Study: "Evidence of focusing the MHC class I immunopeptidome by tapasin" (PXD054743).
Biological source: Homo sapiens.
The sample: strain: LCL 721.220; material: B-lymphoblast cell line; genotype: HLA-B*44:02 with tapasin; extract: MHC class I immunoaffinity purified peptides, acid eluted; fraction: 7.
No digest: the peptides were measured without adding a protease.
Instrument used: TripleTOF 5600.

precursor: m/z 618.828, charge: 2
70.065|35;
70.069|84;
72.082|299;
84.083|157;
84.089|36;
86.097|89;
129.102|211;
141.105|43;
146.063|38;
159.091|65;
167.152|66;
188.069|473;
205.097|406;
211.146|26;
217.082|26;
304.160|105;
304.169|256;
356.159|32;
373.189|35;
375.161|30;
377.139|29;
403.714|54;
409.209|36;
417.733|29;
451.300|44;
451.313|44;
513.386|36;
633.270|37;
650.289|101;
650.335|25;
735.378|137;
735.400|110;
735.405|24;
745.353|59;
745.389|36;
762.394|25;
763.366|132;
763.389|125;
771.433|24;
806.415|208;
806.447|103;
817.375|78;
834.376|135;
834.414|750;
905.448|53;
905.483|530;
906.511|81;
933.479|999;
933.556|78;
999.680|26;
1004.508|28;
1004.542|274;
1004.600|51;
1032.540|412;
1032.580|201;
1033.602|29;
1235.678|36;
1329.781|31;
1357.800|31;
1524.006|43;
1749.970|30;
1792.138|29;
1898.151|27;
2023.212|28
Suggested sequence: SERYNLAVVW (very strong, 99%)
PTMs: none | Chemical formula: C57H85N15O16 | Calculated monoisotopic mass: 1235.6299 Da | Explained intensity: 59% | Backbone bonds with an ion: 7 of 9 | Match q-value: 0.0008 | Organism: Homo sapiens | Precursor neutral mass: 1235.641 Da | Order taken from the database: S1-E2, Y4-N5
Assignments: 933.48 is b8, 834.41 is b7, 905.48 is a8, 1032.54 is b9, 205.10 is y1, 72.08 is imm(V), 304.17 is y2, 806.42 is a7, 735.38 is a6, 763.37 is b6, 650.29 is b5, 86.10 is imm(L/I), 817.38 is b7-NH3, 159.09 is imm(W), 745.35 is b6-H2O, 633.27 is b5-NH3, 373.19 is b3, 356.16 is b3-NH3, 217.08 is b2